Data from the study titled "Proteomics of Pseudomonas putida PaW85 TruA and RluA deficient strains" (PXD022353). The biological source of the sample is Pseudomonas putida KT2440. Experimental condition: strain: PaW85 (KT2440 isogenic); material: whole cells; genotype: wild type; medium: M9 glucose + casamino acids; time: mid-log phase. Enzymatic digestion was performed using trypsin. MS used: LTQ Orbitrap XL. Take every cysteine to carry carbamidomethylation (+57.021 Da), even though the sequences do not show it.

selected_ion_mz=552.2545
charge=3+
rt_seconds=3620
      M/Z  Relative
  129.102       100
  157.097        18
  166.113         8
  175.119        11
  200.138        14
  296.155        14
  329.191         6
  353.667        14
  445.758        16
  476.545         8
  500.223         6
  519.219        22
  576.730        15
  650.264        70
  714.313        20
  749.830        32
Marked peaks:
mz,ion
129.102,a2
157.097,b2
166.113,y2(2+)
175.119,y1
200.138,a3
296.155,y4(2+)
353.667,y5(2+)
476.545,y11(3+)
500.223,y12(3+)
519.219,y8(2+)
576.730,y9(2+)
650.264,y10(2+)
714.313,y11(2+)
749.830,y12(2+)
Likeliest peptide: GVAKFDSEDDMERR
Confidence: high
Chemical formula: C67H107N21O26S
Error: -0.0 ppm